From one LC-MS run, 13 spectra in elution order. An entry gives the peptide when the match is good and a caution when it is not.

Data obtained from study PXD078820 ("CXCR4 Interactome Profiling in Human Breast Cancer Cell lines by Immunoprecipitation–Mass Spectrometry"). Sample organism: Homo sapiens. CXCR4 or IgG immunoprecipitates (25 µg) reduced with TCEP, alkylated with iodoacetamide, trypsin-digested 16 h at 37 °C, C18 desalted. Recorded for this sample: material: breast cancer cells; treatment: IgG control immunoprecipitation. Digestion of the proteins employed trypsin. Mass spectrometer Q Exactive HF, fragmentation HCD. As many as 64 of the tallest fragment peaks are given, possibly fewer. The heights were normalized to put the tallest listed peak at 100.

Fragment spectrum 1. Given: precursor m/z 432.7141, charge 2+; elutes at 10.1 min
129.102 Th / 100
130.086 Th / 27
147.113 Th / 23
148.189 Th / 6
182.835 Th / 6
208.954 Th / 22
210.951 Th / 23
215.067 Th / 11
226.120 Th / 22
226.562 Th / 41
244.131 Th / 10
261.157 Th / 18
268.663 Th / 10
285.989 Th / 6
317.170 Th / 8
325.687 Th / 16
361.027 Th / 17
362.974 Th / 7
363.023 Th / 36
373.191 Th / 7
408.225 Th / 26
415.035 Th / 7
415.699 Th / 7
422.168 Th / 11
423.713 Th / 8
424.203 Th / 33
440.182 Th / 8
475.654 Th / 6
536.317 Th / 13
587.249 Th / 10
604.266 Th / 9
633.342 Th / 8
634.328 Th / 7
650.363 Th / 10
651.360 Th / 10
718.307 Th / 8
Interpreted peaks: y1-H2O (129.10) | precursor-NH3++ (424.20) | y1-NH3 (130.09) | y3 (408.23) | y1 (147.11) | y2 (261.16) | y5++ (325.69) | y4 (536.32) | b2 (215.07) | b5-NH3 (587.25) | y2-NH3 (244.13) | y4++ (268.66) | y5 (650.36) | b5 (604.27) | y5-NH3++ (317.17) | y5-NH3 (633.34) | precursor-H2O++ (423.71) | b4-NH3 (440.18) | b6 (718.31)
What it could be:
#1 [Formyl]-ADNKFNK | high
Calculated mass: 863.4137 Da
Error: -0.1 ppm
Explained intensity: 59%

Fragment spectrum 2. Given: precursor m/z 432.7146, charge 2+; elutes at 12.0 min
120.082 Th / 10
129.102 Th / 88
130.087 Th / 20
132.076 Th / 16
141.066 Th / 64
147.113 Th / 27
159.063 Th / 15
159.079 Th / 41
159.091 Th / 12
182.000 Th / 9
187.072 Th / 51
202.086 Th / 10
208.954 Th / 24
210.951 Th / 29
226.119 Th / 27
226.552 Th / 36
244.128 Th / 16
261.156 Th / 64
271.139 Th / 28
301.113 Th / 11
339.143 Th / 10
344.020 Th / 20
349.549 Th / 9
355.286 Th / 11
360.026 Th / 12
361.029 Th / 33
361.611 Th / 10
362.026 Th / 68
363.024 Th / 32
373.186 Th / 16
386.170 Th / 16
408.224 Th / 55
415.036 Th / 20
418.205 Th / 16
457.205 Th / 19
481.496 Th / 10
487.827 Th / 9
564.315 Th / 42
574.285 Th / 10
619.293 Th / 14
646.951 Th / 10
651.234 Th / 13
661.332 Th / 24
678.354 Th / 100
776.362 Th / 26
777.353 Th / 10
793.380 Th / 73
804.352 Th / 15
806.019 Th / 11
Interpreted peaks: y5 (678.35) | y1-H2O (129.10) | y6 (793.38) | y2 (261.16) | y3 (408.22) | b2 (187.07) | y4 (564.32) | a2 (159.08) | int(NK[Formyl]) (271.14) | y1 (147.11) | y6-NH3 (776.36) | y5-NH3 (661.33) | y1-NH3 (130.09) | b4 (457.21) | int(DNK[Formyl]) (386.17) | y2-NH3 (244.13) | b3 (301.11) | imm. F (120.08)
What it could be:
#1 ADNK[Formyl]FNK | high
Calculated mass: 863.4137 Da
Error: +1.1 ppm
Explained intensity: 54%

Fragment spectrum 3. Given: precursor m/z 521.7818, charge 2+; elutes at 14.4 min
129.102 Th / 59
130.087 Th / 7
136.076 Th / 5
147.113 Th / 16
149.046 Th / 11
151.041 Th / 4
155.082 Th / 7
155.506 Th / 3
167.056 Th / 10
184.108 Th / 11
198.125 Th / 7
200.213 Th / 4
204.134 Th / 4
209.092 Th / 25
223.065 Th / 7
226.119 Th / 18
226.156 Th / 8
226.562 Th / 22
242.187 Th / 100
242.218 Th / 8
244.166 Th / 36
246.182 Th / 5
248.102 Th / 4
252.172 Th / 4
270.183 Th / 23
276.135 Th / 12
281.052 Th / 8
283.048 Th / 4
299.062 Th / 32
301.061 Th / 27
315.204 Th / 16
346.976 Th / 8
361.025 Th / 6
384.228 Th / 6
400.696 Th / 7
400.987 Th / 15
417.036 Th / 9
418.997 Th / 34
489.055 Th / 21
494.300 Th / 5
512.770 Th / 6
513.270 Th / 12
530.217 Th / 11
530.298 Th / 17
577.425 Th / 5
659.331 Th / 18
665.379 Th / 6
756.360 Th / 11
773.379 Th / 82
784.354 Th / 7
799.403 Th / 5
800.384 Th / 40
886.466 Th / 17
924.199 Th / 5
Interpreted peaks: a2 (242.19) | y7 (773.38) | a1 (129.10) | y2 (244.17) | b2 (270.18) | y6 (659.33) | y8 (886.47) | y5 (530.30) | y3 (315.20) | y1 (147.11) | b4 (513.27) | y7-NH3 (756.36) | y2-H2O (226.16) | y1-NH3 (130.09) | precursor-H2O++ (512.77) | b3 (384.23) | b7 (799.40) | b2-H2O (252.17)
What it could be:
#1 [Formyl]-KLNESQAPK | low
#2 K[Formyl]LNESQAPK | very low
The fragments leave the site open.

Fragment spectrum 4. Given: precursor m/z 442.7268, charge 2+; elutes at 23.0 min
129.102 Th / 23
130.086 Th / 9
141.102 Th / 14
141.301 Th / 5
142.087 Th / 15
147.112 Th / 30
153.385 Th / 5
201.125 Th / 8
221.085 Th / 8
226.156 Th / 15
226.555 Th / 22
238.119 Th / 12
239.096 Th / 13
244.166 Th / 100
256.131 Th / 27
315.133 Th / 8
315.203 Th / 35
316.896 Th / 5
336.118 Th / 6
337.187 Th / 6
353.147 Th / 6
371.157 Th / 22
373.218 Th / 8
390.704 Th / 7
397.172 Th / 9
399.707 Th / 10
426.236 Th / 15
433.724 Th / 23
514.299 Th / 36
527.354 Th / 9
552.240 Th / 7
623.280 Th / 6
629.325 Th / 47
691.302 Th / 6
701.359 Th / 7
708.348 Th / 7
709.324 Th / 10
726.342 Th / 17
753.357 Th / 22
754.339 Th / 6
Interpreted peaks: y2 (244.17) | y6 (629.33) | y5 (514.30) | y3 (315.20) | y1 (147.11) | b2 (256.13) | precursor-H2O++ (433.72) | y1-H2O (129.10) | b3 (371.16) | y7-NH3 (726.34) | b1 (142.09) | y2-H2O (226.16) | y4-NH3 (426.24) | b2-H2O (238.12) | y1-NH3 (130.09) | int(DAQ) (315.13) | b5-H2O (552.24) | b6-H2O (623.28) | b3-H2O (353.15)
What it could be:
#1 [Formyl]-LNDAQAPK | moderate

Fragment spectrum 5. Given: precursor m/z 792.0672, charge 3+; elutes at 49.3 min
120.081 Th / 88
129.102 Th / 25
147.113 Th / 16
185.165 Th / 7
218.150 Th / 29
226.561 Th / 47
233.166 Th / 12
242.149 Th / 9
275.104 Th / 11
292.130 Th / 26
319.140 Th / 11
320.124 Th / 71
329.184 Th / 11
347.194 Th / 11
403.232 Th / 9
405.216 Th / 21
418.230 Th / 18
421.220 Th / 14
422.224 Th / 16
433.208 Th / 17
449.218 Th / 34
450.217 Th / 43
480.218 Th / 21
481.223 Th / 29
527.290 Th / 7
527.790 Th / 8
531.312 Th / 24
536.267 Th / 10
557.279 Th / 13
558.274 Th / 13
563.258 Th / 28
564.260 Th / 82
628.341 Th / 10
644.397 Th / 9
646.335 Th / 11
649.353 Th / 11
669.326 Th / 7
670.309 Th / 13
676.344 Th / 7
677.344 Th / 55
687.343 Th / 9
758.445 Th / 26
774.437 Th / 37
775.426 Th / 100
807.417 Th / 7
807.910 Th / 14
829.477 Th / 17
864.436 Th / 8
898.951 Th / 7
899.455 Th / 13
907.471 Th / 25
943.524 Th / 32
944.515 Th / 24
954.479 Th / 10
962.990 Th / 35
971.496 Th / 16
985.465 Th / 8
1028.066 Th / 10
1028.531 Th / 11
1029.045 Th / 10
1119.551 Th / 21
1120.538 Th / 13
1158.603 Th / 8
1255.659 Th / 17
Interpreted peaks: imm. F (120.08) | y13-H2O++ (677.34) | y18-H2O++ (962.99) | y2 (218.15) | y7 (758.45) | y1-H2O (129.10) | y5 (531.31) | y9 (944.52) | y4 (418.23) | y8 (829.48) | y1 (147.11) | y15++ (807.91) | y17-NH3++ (899.46) | y3 (347.19) | y19++ (1028.53) | y3-H2O (329.18) | b3 (319.14) | y6 (644.40) | y16++ (864.44) | y17-H2O++ (898.95)
What it could be:
#1 NGFIQSLKDDPSQS[Formyl]ANLLAEAK | moderate

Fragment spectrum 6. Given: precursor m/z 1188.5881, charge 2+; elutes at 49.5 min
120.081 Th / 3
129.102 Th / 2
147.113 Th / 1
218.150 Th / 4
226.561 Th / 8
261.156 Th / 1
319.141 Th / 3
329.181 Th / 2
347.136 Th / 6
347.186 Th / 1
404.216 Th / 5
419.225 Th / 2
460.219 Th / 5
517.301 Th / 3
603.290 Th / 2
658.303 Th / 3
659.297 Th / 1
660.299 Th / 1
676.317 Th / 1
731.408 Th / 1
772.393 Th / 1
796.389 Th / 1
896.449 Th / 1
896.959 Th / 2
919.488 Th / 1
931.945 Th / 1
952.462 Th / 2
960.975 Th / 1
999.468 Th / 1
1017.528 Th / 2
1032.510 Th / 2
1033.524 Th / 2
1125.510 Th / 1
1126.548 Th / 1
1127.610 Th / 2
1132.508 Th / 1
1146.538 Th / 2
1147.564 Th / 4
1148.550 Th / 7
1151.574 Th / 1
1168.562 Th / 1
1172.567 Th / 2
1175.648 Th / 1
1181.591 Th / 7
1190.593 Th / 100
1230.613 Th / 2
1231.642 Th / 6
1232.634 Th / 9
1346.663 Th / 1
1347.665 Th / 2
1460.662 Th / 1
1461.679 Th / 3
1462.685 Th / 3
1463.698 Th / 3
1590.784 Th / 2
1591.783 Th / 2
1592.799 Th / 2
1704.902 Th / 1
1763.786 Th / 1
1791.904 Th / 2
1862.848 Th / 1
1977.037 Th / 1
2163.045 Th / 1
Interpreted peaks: b3 (347.14) | y4 (404.22) | b4 (460.22) | y2 (218.15) | imm. F (120.08) | y5 (517.30) | a3 (319.14) | y12 (1230.61) | y1-H2O (129.10) | b10 (1146.54) | y3-H2O (329.18) | y1 (147.11) | y14 (1460.66) | y3 (347.19)
What it could be:
#1 [Formyl]-NGFIQSLKDDPSQSTNVLGEAK | very low

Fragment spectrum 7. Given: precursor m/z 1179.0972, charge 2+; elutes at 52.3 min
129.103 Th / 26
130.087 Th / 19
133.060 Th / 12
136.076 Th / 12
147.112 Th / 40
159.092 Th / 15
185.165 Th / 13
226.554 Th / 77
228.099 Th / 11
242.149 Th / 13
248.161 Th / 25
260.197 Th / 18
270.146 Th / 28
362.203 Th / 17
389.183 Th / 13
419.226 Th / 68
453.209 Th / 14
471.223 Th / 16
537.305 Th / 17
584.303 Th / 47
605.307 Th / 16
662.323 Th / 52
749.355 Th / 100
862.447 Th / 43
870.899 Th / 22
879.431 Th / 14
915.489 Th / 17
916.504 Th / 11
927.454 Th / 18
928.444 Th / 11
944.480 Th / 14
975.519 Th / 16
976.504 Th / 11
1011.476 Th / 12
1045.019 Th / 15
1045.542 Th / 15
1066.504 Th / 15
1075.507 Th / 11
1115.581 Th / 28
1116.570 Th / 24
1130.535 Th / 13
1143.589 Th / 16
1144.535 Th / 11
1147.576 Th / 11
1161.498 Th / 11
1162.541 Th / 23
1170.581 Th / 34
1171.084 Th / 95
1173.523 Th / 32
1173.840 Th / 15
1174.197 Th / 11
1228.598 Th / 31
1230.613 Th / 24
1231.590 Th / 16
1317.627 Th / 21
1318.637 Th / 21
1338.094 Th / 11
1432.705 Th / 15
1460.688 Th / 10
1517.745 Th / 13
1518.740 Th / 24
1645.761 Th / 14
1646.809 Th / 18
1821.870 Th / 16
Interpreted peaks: b5 (584.30) | y1 (147.11) | precursor-NH3++ (1170.58) | b2 (270.15) | y10 (1115.58) | y1-H2O (129.10) | y11 (1230.61) | y14 isotope (1518.74) | y12 isotope (1318.64) | y12 (1317.63) | y1-NH3 (130.09) | b8 (927.45) | y2 (260.20) | y8 (915.49) | b4 (471.22) | b4-H2O (453.21) | y14 (1517.75) | a2 (242.15)
What it could be:
#1 [Formyl]-QISNLQQSISDAEQRGENALK | high
Calculated mass: 2356.1619 Da
Error: +7.6 ppm
Explained intensity: 29%

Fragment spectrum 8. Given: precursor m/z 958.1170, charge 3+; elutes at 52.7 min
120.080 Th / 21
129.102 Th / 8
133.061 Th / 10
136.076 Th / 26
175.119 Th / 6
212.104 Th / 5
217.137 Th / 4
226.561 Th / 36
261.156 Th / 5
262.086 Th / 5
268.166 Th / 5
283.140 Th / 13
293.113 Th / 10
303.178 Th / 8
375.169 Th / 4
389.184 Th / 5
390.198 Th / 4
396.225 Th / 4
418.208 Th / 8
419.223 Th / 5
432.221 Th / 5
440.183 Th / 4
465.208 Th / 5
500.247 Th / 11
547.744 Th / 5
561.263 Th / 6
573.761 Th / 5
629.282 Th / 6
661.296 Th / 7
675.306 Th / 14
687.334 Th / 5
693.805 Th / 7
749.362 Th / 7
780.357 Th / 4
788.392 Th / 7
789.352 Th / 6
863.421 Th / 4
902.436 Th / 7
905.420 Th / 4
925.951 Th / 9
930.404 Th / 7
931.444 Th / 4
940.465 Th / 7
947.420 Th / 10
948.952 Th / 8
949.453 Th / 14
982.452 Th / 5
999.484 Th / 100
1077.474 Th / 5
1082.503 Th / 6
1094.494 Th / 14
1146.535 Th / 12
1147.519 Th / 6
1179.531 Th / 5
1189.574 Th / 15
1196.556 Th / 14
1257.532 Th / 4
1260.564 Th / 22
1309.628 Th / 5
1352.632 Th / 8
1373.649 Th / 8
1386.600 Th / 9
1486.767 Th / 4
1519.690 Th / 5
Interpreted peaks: y8 (999.48) | imm. Y (136.08) | y10 (1260.56) | imm. F (120.08) | b9 (1094.49) | y5 (675.31) | y9 (1146.54) | y8++ (500.25) | int(YE) (293.11) | b8 (947.42) | b11 (1386.60) | y2 (303.18) | b3 (418.21) | y11 (1373.65) | y7 (902.44) | y6 (788.39) | b5 (661.30) | b11++ (693.81) | b8-NH3 (930.40) | y1 (175.12) | y4 (561.26) | b19-H2O++ (1147.52) | b10++ (629.28) | b6 (789.35) | b9-NH3 (1077.47) | b9++ (547.74) | y8-NH3 (982.45) | b8-H2O++ (465.21) | y11++ (687.33) | int(NM[Oxidation]) (262.09) | y9++ (573.76) | int(PN) (212.10) | y3 (432.22) | int(LNM[Oxidation]) (375.17) | int(FYE) (440.18)
What it could be:
#1 [Formyl]-FNKDQQSAFYEILNM[Oxidation]PNLNEEQR | moderate
#2 FNK[Formyl]DQQSAFYEILNM[Oxidation]PNLNEEQR | very low
The fragments leave the site open.

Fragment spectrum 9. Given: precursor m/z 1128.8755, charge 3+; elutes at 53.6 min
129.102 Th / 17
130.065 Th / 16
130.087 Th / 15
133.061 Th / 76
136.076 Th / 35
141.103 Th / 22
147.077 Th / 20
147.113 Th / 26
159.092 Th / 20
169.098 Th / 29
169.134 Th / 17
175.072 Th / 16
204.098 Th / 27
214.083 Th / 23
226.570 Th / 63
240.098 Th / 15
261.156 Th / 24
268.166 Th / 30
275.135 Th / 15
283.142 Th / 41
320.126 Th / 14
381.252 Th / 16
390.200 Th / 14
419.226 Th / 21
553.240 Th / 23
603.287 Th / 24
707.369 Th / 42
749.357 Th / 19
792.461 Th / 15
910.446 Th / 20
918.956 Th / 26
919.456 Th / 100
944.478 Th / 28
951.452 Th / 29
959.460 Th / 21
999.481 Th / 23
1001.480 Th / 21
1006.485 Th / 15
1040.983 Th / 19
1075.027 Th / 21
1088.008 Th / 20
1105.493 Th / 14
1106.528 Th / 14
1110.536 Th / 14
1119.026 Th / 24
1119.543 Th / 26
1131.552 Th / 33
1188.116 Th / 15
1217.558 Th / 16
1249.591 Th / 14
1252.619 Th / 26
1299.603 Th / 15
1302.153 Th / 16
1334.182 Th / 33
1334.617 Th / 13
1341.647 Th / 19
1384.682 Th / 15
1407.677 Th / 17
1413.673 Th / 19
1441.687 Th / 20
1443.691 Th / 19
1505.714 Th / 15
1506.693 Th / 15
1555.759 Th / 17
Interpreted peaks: imm. Y (136.08) | y22++ (1334.18) | y19++ (1131.55) | y16++ (944.48) | y21++ (1252.62) | y1 (147.11) | b5-H2O (553.24) | y18++ (1075.03) | y23++ (1407.68) | y1-H2O (129.10) | y26-NH3++ (1555.76) | y22-CH4SO++ (1302.15) | y7 (792.46) | y1-NH3 (130.09) | y20++ (1188.12) | b2-H2O (240.10) | int(N[Deamidated]GF) (320.13) | b9-H2O (1105.49)
What it could be:
#1 EQQNAFYEILNM[Oxidation]PNLNEEQRN[Deamidated]GFIQSLK | moderate
#2 EQQNAFYEILNM[Oxidation]PN[Deamidated]LNEEQRNGFIQSLK | very low
#3 EQQNAFYEILNM[Oxidation]PNLN[Deamidated]EEQRNGFIQSLK | very low
The fragments leave the site open.

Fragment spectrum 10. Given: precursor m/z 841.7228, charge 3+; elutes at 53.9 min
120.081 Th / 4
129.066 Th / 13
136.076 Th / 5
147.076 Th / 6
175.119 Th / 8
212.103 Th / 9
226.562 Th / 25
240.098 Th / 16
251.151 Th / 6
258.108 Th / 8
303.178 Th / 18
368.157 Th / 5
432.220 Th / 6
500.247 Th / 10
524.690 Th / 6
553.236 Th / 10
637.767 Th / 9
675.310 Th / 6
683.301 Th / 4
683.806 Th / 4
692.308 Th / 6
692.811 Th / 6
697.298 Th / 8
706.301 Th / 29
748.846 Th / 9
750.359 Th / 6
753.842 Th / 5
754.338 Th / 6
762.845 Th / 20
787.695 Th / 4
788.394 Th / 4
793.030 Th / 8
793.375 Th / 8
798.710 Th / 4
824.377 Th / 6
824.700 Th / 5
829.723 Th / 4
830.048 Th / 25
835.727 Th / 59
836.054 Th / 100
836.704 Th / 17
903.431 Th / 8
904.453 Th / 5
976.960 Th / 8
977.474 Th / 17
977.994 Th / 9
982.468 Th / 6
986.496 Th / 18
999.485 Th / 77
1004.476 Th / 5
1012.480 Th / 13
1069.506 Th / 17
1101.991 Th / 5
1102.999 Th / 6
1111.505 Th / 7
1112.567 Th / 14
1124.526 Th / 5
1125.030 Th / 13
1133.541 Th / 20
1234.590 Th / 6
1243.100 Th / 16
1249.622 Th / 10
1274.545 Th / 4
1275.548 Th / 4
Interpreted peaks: precursor-NH3+++ (836.05) | y8 (999.49) | precursor-H2O+++ (835.73) | b11++ (706.30) | b12++ (762.85) | y18++ (1133.54) | y2 (303.18) | y17++ (1069.51) | b2-H2O (240.10) | y9 (1112.57) | y18-NH3++ (1125.03) | y16++ (1012.48) | y8++ (500.25) | b5-H2O (553.24) | y10 (1249.62) | int(PN) (212.10) | y14++ (903.43) | y15++ (976.96) | b2 (258.11) | b11-H2O++ (697.30) | y1 (175.12) | y3 (432.22) | y8-NH3 (982.47) | y5 (675.31) | b12-NH3++ (754.34) | int(LH) (251.15) | imm. Y (136.08) | y18-H2O++ (1124.53) | b18-H2O++ (1101.99) | b3-H2O (368.16) | b12-H2O++ (753.84) | imm. F (120.08) | b10 isotope (1275.55) | b10 (1274.55) | y6 (788.39) | y19+++ (798.71)
What it could be:
#1 EQQNAFYEILHLPNLNEEQR with a calcium ion in place of two protons (+37.947 Da); the site is not settled | high

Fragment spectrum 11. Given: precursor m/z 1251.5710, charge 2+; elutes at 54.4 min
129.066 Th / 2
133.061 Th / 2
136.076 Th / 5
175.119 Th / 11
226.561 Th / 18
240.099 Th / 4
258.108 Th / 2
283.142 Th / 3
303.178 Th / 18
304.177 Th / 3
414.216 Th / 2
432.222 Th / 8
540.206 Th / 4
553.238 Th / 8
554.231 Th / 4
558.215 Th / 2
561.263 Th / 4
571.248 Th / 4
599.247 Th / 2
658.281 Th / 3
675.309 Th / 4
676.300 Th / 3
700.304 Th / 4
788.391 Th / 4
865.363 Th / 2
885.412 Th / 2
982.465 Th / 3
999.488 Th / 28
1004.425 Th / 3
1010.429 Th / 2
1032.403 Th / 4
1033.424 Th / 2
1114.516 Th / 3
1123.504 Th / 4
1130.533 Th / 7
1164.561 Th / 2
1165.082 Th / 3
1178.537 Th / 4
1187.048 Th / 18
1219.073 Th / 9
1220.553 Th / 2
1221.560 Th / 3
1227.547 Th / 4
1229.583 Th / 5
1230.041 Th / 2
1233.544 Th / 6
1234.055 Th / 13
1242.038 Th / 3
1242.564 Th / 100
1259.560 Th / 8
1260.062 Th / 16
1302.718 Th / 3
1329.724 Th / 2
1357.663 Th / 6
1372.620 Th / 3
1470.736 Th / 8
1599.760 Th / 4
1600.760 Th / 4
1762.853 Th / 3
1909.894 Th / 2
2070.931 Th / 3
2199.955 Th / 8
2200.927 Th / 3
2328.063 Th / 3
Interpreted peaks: none
What it could be: unknown

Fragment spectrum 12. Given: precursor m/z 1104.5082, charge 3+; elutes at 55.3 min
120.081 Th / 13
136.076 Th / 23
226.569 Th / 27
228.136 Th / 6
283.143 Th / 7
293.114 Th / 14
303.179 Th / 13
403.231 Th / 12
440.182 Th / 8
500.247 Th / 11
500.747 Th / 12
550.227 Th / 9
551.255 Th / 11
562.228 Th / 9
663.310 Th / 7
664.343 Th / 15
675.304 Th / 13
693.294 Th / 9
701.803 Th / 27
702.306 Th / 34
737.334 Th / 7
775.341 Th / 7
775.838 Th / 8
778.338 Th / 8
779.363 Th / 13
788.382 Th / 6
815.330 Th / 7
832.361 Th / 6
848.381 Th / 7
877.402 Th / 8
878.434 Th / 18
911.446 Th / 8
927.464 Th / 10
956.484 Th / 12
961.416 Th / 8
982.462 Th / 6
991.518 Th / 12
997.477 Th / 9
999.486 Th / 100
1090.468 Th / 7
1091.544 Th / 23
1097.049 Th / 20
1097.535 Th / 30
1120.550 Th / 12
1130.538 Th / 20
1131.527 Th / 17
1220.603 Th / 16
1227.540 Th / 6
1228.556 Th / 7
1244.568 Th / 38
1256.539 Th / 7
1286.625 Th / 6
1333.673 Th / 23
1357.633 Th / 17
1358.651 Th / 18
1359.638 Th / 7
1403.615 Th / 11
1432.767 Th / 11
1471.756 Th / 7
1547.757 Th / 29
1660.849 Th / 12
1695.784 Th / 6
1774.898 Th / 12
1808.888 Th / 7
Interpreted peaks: y8 (999.49) | y10 (1244.57) | b12++ isotope (702.31) | b12++ (701.80) | imm. Y (136.08) | y9 (1130.54) | y11 (1357.63) | imm. F (120.08) | y5 (675.30) | y2 (303.18) | y8++ isotope (500.75) | y8++ (500.25) | b5 (562.23) | b12-NH3++ (693.29) | int(FYE) (440.18) | b8 (961.42) | b13++ isotope (775.84) | b7-NH3 (815.33) | b13++ (775.34) | y8-NH3 (982.46) | b7 (832.36) | y10-NH3 (1227.54) | y6 (788.38)
What it could be:
#1 ADNNFNK[Formyl]EQQNAFYEILNMPNLNEEQR | low

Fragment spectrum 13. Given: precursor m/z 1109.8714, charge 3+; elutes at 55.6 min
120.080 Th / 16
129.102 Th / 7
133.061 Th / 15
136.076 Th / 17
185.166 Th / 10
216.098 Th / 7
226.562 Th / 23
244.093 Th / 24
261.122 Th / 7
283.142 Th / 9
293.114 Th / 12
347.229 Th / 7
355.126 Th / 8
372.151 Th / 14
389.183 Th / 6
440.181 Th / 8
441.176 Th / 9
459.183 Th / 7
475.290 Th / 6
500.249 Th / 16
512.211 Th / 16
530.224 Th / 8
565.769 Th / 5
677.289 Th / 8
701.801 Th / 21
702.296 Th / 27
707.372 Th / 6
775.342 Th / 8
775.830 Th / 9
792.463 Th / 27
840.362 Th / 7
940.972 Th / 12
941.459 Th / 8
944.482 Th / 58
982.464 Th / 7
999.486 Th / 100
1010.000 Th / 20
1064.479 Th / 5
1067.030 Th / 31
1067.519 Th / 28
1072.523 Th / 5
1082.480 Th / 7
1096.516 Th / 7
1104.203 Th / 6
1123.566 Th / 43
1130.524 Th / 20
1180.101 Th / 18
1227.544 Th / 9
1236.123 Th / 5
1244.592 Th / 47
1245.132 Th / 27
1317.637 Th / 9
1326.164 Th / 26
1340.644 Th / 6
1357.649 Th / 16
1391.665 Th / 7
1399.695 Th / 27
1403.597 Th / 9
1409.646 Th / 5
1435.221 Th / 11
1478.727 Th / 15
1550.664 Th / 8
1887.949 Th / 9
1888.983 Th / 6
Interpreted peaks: y16++ (944.48) | y19++ (1123.57) | y18++ (1067.03) | y7 (792.46) | y23++ (1399.70) | y22++ (1326.16) | b2 (244.09) | y17++ (1010.00) | y20++ (1180.10) | imm. Y (136.08) | b5-H2O (512.21) | imm. F (120.08) | y25++ (1478.73) | b3 (372.15) | int(YE) (293.11) | y24++ (1435.22) | y16 (1887.95) | y22-NH3++ (1317.64) | b4-H2O (441.18) | int(FYE) (440.18) | b3-NH3 (355.13) | b5 (530.22) | b6 (677.29) | y3 (347.23) | b7 (840.36) | b4 (459.18) | a2 (216.10) | b9 (1082.48) | y1-H2O (129.10) | y4 (475.29) | precursor-NH3+++ (1104.20) | y21-NH3++ (1236.12) | b9-H2O (1064.48)
What it could be:
#1 DQQSAFYEILNMPNLNEEQRN[Deamidated]GFIQSLK | moderate
#2 DQQSAFYEILNMPN[Deamidated]LNEEQRNGFIQSLK | very low
#3 DQQSAFYEILNMPNLN[Deamidated]EEQRNGFIQSLK | very low
The fragments leave the site open.